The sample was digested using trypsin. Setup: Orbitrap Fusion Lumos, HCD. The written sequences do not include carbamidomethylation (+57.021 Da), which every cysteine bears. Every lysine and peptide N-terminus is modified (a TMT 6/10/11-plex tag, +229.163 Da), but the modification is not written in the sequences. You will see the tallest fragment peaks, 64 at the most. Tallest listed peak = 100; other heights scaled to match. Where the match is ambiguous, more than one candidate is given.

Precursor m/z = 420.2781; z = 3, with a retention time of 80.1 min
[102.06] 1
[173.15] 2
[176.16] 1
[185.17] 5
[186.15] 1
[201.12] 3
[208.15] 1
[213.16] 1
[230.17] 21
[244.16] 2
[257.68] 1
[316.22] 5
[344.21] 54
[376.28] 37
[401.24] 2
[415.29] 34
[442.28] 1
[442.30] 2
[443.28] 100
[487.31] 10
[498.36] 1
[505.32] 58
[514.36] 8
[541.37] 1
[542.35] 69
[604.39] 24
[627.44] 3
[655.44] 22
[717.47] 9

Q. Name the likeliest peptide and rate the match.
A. NVVLVEK
Chance of being right: 99%

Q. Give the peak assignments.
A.
376.28 → y1
505.32 → y2
604.39 → y3
717.47 → y4
344.21 → b1
443.28 → b2
542.35 → b3
655.44 → b4
487.31 → y2-H2O
244.16 → y2-H2O++
316.22 → a1
415.29 → a2
514.36 → a3
627.44 → a4
185.17 → internal VL-CO
213.16 → internal VL
102.06 → imm E
230.17 → cleaved tag

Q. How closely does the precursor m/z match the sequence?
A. Since the calculated m/z is 420.2760, the error works out to +5.0 ppm.